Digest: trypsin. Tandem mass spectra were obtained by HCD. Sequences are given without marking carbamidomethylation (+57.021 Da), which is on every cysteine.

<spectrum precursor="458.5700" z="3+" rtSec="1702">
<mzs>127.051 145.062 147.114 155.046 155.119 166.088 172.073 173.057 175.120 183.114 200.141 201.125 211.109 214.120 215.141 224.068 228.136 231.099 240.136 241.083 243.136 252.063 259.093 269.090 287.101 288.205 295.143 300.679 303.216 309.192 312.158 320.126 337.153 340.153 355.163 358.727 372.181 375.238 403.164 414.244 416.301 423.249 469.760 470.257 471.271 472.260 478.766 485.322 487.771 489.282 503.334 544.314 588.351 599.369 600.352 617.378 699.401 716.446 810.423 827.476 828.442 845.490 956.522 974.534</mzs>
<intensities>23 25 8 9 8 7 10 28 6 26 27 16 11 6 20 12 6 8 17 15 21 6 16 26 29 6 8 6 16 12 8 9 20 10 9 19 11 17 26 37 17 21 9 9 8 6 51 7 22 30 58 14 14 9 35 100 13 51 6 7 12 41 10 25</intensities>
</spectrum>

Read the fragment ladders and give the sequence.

The precursor m/z of 458.5700 at charge 3+ translates to a neutral mass of 1372.688 Da.

y series | from C-terminus | start H2O + H+ (19.018):
y1 147.114: +128.096 = K
y2 303.216: +156.102 = R
y3 416.301: +113.085 = L/I
y4 503.334: +87.033 = S
y5 617.378: +114.044 = N
y6 716.446: +99.068 = V
y7 845.490: +129.044 = E
y8 974.534: +129.044 = E
Interval from the last y ion to the full peptide (MH+): 399.16 = a gap (residues unknown)

b series, N-terminal residue first, counted from a proton (1.007):
b2 173.057: +172.050 = a gap (could be D + G, in either order)
b3 287.101: +114.044 = N

Across the two ladders, b 287.101 to the complement of y 974.534: 113.07 = L/I

Putting the steps together: [172.050 Da]NLEEVNSLRK. This is not a full sequence. L = Leu or Ile.

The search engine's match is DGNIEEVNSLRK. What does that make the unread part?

DG weighs 172.048, for the gap of 172.050.
Whole peptide: calculated 1372.695 Da, measured 1372.688.

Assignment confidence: fairly confident
Fragment matches: 145.062: a2 | 147.114: y1 | 155.046: b2-H2O | 172.073: int GN | 173.057: b2 | 183.114: int SL-H2O | 200.141: y3-NH3^2+ | 201.125: int SL | 214.120: int VN | 215.141: int IE-CO | 228.136: int NI | 231.099: int EE-CO | 241.083: int EE-H2O | 243.136: int IE | 259.093: int EE | 269.090: b3-H2O | 287.101: b3 | 300.679: y5-NH3^2+ | 303.216: y2 | 309.192: y5^2+ | 358.727: y6^2+ | 372.181: int IEE | 414.244: y7-H2O^2+ | 416.301: y3 | 423.249: y7^2+ | 471.271: int NSLR | 478.766: y8-H2O^2+ | 485.322: y4-H2O | 487.771: y8^2+ | 503.334: y4 | 544.314: y9^2+ | 599.369: y5-H2O | 600.352: y5-NH3 | 617.378: y5 | 716.446: y6 | 827.476: y7-H2O | 845.490: y7 | 956.522: y8-H2O | 974.534: y8